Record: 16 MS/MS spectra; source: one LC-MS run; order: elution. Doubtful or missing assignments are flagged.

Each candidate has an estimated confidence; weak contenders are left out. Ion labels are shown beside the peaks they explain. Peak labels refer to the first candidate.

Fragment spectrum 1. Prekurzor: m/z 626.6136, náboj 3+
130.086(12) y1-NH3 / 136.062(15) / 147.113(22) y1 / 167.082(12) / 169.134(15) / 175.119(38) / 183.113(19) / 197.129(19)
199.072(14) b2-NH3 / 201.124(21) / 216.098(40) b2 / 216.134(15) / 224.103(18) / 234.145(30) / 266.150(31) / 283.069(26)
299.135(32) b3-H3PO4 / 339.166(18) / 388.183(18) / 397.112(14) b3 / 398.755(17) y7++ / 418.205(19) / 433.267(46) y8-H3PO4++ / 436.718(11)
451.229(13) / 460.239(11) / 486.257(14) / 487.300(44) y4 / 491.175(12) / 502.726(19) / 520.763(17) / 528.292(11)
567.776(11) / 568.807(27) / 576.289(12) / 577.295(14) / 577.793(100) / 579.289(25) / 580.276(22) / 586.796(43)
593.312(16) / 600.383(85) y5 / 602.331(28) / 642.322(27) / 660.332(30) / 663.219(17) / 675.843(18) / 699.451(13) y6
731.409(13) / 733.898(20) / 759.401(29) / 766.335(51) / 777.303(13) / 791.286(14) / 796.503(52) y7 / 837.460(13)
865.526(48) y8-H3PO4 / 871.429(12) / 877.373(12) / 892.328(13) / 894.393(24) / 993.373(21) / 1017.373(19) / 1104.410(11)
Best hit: TNT(+79.97)MNGSKS(+79.97)PVISRPK with an M+1 precursor [65%]; or TNTMNGS(+79.97)KS(+79.97)PVISRPK with an M+1 precursor [15%]; or anything else [20%]
Neutral mass: 1876.819 Da (M+1 peak)

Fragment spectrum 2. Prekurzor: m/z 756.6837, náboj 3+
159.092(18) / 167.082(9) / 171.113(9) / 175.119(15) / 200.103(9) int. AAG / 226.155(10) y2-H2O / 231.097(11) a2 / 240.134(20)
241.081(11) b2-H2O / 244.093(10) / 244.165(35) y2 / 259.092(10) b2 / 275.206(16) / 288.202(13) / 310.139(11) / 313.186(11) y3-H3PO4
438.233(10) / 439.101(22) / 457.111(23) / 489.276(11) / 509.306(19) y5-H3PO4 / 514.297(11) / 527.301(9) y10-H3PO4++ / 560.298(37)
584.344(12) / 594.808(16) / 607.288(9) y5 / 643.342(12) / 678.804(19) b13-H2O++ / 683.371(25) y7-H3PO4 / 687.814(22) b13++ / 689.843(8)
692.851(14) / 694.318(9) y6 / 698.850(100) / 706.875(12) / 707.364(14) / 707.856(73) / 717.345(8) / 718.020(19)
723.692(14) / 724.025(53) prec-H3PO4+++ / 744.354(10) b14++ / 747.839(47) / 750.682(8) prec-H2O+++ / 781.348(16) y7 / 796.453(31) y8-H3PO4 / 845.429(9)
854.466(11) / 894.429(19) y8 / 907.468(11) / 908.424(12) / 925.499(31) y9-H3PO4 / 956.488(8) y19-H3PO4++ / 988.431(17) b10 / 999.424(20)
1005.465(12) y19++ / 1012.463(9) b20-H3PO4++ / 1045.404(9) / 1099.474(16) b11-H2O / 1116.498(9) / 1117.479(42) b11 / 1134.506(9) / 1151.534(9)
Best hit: EEAAGRN(+0.98)TSAEKELSSPVS(+79.97)PK [90%]
Precursor error: -1.1 ppm | Neutral mass: 2267.029 Da

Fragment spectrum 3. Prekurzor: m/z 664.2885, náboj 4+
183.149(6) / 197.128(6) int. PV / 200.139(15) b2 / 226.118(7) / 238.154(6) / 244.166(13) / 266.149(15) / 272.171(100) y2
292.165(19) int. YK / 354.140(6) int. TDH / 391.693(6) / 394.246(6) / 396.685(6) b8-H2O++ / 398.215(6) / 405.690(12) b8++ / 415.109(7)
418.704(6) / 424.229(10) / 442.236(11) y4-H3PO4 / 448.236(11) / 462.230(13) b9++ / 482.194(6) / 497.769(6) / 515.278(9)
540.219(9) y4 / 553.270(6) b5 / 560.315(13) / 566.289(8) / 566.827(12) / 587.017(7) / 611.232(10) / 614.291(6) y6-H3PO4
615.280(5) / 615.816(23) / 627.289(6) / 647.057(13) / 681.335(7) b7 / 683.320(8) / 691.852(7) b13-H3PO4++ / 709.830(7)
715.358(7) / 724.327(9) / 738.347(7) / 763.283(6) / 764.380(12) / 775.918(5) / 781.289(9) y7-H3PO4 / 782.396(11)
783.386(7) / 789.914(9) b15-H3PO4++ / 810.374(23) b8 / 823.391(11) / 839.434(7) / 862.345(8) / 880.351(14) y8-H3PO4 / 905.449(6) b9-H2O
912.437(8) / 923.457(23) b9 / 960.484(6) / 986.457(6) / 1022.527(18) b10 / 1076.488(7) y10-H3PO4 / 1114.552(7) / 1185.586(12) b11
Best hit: AKTDHGAEIVYKS(+79.97)PVVS(+79.97)GDTS(+79.97)PR [95%]
Precursor error: +0.8 ppm | Neutral mass: 2653.125 Da

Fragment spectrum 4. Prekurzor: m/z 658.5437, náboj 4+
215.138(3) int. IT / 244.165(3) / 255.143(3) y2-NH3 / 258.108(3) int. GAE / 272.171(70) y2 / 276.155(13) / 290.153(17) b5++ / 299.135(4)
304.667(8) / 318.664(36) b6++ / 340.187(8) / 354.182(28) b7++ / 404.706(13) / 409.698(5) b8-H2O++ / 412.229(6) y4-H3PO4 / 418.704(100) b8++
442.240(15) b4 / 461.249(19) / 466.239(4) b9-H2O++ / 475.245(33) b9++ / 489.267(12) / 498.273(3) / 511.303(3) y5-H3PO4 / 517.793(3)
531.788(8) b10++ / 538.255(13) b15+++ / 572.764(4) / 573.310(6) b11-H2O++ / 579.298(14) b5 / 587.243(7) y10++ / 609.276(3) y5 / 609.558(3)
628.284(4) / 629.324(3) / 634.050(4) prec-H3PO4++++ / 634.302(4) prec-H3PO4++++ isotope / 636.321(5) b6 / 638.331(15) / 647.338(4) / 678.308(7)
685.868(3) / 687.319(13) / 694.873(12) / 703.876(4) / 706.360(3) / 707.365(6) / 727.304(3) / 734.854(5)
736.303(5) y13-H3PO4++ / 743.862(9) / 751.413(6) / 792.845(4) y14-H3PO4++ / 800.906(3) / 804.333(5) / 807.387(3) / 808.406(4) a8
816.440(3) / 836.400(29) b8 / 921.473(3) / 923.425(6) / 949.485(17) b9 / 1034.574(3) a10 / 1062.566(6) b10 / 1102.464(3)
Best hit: ARVDHGAEIITQS(+79.97)PGRSS(+79.97)VAS(+79.97)PR [30%]; or ARVDHGAEIITQS(+79.97)PGRS(+79.97)SVAS(+79.97)PR [25%]; or ARVDHGAEIIT(+79.97)QSPGRSS(+79.97)VAS(+79.97)PR [20%]; or ARVDHGAEIIT(+79.97)QSPGRS(+79.97)SVAS(+79.97)PR [20%]
Neutral mass: 2630.146 Da

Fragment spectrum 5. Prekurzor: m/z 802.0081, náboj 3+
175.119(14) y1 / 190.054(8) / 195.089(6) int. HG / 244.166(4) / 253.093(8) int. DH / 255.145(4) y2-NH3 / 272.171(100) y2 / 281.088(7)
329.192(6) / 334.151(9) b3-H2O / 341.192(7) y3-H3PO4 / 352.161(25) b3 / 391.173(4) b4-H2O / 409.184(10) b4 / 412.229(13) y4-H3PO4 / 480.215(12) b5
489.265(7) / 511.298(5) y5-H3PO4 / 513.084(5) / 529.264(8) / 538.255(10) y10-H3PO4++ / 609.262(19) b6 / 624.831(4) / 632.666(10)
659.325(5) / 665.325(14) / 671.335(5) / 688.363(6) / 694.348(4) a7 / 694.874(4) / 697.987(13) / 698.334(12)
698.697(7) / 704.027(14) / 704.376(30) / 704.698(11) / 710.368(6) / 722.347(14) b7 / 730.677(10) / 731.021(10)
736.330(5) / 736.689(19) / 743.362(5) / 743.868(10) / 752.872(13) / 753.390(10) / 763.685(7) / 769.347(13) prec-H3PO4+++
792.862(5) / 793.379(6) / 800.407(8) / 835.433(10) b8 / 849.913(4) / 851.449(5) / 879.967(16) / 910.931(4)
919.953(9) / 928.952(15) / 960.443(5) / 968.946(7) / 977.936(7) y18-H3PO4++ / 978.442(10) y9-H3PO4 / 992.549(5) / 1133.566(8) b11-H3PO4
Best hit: VDHGAEIITQS(+79.97)PGRS(+79.97)SVAS(+79.97)PR [40%]; or VDHGAEIITQS(+79.97)PGRSS(+79.97)VAS(+79.97)PR [40%]; or VDHGAEIIT(+79.97)QSPGRS(+79.97)SVAS(+79.97)PR [5%]; or VDHGAEIIT(+79.97)QSPGRSS(+79.97)VAS(+79.97)PR [5%]
Neutral mass: 2403.002 Da

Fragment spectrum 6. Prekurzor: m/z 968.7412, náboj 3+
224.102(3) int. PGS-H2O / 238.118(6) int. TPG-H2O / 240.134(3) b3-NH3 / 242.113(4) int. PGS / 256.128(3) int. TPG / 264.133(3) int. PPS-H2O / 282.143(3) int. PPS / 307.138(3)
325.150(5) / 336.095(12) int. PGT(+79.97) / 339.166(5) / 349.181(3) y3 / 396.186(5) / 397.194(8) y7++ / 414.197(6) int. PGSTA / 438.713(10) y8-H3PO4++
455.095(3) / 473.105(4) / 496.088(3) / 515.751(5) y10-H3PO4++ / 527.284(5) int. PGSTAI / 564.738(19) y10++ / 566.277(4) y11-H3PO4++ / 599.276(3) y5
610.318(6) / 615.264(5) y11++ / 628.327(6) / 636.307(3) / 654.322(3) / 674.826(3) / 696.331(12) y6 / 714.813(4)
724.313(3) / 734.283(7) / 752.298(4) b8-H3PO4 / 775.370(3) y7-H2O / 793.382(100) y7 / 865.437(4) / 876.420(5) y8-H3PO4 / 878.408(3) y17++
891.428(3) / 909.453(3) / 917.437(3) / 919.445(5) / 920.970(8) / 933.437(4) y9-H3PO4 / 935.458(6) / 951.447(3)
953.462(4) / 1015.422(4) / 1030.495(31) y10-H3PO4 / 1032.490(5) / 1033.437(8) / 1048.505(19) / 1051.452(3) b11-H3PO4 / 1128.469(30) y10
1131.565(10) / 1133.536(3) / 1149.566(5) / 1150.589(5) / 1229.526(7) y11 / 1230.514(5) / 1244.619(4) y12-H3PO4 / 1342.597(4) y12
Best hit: AGKS(+79.97)GTS(+79.97)TPTTPGSTAITPGT(+79.97)PPSYSSR [90%]
Precursor error: -0.4 ppm | Neutral mass: 2903.202 Da

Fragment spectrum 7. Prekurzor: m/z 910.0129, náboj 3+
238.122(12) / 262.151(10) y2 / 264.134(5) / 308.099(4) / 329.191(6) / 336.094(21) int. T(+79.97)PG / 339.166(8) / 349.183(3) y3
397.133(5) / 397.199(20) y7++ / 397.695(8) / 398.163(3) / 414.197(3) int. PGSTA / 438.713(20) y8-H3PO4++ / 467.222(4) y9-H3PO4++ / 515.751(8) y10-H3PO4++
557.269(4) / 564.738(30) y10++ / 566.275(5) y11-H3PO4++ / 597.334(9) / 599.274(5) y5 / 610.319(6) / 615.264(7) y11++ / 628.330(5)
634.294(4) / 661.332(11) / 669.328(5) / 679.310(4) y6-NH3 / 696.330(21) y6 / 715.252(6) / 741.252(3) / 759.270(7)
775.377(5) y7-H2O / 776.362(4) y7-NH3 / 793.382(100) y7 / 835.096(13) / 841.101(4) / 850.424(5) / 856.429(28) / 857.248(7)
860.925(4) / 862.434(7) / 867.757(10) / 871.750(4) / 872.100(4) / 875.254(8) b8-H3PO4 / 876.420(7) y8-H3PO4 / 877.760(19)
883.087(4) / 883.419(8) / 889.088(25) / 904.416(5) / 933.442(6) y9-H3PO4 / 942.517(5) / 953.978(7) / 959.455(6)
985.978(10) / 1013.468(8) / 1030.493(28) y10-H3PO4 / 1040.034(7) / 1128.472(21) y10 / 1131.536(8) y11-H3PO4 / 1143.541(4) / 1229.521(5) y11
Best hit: SGTS(+79.97)T(+79.97)PTT(+79.97)PGSTAITPGT(+79.97)PPSYSSR [30%]; or SGTST(+79.97)PT(+79.97)T(+79.97)PGSTAITPGT(+79.97)PPSYSSR [15%]; or SGTS(+79.97)T(+79.97)PT(+79.97)TPGSTAITPGT(+79.97)PPSYSSR [10%]; or SGTS(+79.97)TPT(+79.97)T(+79.97)PGSTAITPGT(+79.97)PPSYSSR [5%]; or anything else [40%]
Neutral mass: 2727.017 Da

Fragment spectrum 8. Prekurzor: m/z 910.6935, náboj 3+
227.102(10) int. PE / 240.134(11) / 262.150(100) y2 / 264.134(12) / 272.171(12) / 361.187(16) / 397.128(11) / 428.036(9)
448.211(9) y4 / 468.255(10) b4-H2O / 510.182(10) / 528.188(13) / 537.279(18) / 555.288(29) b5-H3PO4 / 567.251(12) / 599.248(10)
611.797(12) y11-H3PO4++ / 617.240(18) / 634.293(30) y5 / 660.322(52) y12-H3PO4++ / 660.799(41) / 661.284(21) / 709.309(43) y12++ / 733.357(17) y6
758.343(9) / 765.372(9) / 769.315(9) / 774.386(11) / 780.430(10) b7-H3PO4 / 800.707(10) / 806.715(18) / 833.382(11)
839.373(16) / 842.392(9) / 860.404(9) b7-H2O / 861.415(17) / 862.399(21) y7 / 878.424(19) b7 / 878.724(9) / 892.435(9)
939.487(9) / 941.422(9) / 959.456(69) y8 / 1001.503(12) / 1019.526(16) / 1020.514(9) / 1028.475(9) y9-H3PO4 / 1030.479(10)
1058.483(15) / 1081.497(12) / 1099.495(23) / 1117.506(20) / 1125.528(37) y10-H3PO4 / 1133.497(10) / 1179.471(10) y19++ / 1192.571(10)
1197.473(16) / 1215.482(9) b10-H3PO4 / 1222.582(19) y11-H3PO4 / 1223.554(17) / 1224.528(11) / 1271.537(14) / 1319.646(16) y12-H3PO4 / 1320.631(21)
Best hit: ERSLS(+79.97)PKS(+79.97)TS(+79.97)PPPS(+79.97)PEVWADSR [70%]; or ERS(+79.97)LSPKS(+79.97)TS(+79.97)PPPS(+79.97)PEVWADSR [15%]; or ERSLS(+79.97)PKST(+79.97)S(+79.97)PPPS(+79.97)PEVWADSR [10%]
Neutral mass: 2729.059 Da

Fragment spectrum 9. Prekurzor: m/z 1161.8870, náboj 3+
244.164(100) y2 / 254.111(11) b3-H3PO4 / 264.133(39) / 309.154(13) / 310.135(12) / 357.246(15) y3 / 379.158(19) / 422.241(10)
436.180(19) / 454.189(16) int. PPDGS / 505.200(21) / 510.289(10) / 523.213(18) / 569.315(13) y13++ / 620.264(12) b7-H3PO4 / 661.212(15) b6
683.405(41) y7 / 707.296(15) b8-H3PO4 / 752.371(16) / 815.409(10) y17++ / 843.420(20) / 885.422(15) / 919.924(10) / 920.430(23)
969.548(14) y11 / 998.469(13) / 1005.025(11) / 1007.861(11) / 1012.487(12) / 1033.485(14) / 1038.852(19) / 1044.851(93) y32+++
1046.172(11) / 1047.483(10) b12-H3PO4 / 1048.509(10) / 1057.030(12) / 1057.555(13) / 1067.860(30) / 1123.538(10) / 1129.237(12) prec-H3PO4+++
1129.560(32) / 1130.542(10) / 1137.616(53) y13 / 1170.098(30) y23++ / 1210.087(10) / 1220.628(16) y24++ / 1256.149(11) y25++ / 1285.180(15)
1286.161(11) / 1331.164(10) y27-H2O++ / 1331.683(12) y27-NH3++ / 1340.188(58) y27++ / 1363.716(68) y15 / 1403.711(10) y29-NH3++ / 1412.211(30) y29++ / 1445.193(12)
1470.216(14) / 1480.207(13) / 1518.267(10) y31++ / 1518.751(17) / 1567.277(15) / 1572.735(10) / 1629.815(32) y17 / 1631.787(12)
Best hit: S(+79.97)PSPPDGSPAATPEIRVN(+0.98)HEPEPAGGATPGATLPK [90%]
Precursor error: +1.1 ppm | Neutral mass: 3482.639 Da

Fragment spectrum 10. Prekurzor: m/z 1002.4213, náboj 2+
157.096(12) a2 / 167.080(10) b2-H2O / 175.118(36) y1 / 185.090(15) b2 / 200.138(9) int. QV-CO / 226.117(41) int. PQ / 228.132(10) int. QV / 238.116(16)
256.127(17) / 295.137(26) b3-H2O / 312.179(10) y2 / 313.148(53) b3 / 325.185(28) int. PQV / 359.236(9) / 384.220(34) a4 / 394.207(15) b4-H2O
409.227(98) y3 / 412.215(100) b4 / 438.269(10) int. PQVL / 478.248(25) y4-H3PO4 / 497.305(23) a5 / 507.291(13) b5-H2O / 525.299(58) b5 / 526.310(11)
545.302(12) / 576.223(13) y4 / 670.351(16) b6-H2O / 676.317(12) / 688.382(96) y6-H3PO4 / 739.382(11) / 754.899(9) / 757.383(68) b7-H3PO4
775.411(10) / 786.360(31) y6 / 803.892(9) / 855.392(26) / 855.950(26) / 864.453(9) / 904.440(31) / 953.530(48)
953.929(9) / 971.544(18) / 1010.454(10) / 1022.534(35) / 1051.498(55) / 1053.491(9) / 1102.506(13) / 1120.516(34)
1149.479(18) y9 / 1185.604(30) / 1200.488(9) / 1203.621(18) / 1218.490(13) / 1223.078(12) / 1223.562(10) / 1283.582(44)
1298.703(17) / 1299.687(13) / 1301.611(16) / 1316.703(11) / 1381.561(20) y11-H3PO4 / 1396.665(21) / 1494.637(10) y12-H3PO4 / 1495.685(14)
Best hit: SPQVLYS(+79.97)PVS(+79.97)PLS(+79.97)PHR [99%]
Precursor error: -3.8 ppm | Neutral mass: 2002.828 Da

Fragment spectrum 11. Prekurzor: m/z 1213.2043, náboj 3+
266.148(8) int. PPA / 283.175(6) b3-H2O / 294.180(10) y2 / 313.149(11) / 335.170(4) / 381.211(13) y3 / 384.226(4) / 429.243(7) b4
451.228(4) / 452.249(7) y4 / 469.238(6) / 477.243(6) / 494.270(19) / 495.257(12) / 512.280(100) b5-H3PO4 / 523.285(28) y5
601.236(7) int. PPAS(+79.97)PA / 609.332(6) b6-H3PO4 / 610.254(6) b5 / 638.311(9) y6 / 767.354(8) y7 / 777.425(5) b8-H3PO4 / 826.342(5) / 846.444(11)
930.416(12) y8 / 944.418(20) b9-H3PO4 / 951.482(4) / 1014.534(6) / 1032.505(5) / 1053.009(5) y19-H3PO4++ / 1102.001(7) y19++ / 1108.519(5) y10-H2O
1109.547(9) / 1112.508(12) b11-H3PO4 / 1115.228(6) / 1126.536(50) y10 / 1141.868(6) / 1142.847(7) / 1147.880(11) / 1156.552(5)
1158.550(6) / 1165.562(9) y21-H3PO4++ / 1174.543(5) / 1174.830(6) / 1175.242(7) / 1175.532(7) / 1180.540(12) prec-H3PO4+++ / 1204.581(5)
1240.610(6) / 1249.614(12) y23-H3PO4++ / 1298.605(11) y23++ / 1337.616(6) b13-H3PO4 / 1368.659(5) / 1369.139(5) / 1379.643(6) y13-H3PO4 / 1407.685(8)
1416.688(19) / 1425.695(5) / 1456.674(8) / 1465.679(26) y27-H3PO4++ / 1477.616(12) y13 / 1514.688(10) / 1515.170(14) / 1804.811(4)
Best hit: AKTQT(+79.97)PPAS(+79.97)PAPQPTEERLPSS(+79.97)PVYEDAASFK [85%]; or AKTQT(+79.97)PPAS(+79.97)PAPQPTEERLPS(+79.97)SPVYEDAASFK [10%]
Precursor error: +2.3 ppm | Protein match: Src substrate cortactin (CTTN, A0A1D5RDP4) | Neutral mass: 3636.591 Da

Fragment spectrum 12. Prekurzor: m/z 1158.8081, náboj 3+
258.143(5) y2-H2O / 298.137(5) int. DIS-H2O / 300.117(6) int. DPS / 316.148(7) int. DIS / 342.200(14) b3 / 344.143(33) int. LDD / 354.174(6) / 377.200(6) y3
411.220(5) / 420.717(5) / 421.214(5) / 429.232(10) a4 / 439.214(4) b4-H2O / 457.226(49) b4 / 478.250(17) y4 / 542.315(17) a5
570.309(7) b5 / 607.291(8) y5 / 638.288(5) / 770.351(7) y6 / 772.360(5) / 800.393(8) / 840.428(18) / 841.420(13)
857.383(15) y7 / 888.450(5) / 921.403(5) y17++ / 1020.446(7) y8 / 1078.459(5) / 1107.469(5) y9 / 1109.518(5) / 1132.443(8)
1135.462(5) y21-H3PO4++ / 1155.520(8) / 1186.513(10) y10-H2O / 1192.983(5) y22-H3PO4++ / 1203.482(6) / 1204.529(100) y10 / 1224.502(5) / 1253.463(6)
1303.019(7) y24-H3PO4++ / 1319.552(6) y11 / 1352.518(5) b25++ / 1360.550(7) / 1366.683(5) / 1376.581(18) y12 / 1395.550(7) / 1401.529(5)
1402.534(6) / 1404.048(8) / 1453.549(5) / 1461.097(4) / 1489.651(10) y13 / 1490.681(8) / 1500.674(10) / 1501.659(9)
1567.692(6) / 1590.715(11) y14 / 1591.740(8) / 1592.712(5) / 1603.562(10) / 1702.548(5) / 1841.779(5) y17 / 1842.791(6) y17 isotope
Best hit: LLDDISNGYDDS(+79.97)EDGGHTLGDPSYSYETTEK with an M+1 precursor [98%]
Neutral mass: 3473.402 Da (M+1 peak)

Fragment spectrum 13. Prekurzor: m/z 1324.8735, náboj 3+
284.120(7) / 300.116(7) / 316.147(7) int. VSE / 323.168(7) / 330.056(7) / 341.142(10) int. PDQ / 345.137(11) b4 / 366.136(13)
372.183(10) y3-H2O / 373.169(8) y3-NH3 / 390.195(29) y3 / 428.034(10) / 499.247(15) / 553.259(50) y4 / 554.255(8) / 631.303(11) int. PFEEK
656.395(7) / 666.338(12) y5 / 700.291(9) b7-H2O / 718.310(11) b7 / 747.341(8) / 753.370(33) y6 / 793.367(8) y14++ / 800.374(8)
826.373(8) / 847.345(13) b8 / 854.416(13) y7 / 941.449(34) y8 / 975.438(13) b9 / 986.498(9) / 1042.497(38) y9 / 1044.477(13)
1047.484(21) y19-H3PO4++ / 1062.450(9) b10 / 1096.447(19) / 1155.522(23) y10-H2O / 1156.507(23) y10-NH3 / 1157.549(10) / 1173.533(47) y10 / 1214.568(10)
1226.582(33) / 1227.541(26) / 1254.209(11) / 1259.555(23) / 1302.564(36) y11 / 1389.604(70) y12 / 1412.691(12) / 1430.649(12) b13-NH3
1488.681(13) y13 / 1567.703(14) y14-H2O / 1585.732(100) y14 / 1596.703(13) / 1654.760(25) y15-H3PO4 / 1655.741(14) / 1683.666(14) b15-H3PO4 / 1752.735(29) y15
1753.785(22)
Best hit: GAESPFEEKSEKQS(+79.97)S(+79.97)PDQVS(+79.97)PVSEMTSTSLYQDK [50%]; or GAESPFEEKS(+79.97)EKQSS(+79.97)PDQVS(+79.97)PVSEMTSTSLYQDK [20%]; or anything else [30%]
Neutral mass: 3971.599 Da

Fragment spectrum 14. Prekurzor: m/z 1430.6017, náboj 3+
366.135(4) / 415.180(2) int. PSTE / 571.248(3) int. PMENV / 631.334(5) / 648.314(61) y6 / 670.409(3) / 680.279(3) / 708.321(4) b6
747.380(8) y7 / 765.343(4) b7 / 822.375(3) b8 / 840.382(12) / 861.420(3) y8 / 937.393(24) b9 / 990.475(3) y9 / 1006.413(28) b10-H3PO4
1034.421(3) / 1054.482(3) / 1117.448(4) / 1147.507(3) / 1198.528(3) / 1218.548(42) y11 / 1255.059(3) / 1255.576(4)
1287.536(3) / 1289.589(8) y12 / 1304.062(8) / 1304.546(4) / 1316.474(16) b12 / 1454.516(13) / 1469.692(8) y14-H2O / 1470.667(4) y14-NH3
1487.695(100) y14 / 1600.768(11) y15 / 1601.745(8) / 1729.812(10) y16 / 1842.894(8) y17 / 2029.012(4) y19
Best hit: SVYSDRGGDS(+79.97)PDS(+79.97)S(+79.97)PEEQKSVIEIPTAPMENVPSTESK [50%]; or SVYSDRGGDS(+79.97)PDSS(+79.97)PEEQKS(+79.97)VIEIPTAPMENVPSTESK [30%]; or SVYSDRGGDS(+79.97)PDS(+79.97)SPEEQKS(+79.97)VIEIPTAPMENVPSTESK [5%]
Neutral mass: 4288.783 Da

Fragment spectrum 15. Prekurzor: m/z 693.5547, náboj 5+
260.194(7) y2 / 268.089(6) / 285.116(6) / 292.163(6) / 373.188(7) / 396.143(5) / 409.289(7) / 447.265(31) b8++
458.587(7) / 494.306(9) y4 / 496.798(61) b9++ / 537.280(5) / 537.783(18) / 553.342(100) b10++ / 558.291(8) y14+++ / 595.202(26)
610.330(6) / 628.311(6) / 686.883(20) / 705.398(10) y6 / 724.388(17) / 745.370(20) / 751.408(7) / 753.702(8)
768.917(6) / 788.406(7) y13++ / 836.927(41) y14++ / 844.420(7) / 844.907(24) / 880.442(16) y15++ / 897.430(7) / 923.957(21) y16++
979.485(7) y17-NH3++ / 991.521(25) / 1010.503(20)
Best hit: RRPTPATLVLTS(+79.97)DQSSPEIDEDRIPNPHLK with an M+1 precursor [45%]; or RRPTPATLVLT(+79.97)SDQSSPEIDEDRIPNPHLK with an M+1 precursor [20%]; or RRPTPATLVLTSDQS(+79.97)SPEIDEDRIPNPHLK with an M+1 precursor [15%]; or RRPTPATLVLTSDQSS(+79.97)PEIDEDRIPNPHLK with an M+1 precursor [10%]
Protein match: Protein phosphatase 1 regulatory subunit 1A (EGK_03740, A0A8J8XGA7) | Neutral mass: 3462.737 Da (M+1 peak)

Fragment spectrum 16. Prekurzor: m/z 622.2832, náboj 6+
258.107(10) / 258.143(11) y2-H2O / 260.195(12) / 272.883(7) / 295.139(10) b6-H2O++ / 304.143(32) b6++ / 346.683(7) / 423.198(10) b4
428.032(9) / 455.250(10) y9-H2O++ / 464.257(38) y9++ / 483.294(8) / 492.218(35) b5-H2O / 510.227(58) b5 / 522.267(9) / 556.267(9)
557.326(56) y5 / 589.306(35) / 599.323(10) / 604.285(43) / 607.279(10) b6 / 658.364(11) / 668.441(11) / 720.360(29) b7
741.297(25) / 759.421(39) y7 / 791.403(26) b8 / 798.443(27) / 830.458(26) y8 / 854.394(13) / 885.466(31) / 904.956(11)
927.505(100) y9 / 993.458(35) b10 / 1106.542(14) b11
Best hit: GHDLSPLASDILTNTS(+79.97)GSM(+15.99)DEGDDYLPATTPALEK with an M+1 precursor [25%]; or GHDLSPLASDILTNTSGS(+79.97)M(+15.99)DEGDDYLPATTPALEK with an M+1 precursor [25%]; or GHDLSPLASDILT(+79.97)NTSGSM(+15.99)DEGDDYLPATTPALEK with an M+1 precursor [15%]; or GHDLSPLASDILTNT(+79.97)SGSM(+15.99)DEGDDYLPATTPALEK with an M+1 precursor [15%]; or anything else [20%]
Neutral mass: 3727.656 Da (M+1 peak)

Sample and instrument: Species in the dataset: Macaca mulatta and Rattus norvegicus. Sample details: material: dorsolateral prefrontal cortex; time: 25.3 years of age; age group: aged; extract: heat-stable fraction, TiO2 phosphopeptide enrichment. Peptides were produced with trypsin as the protease. Instrument | Q Exactive.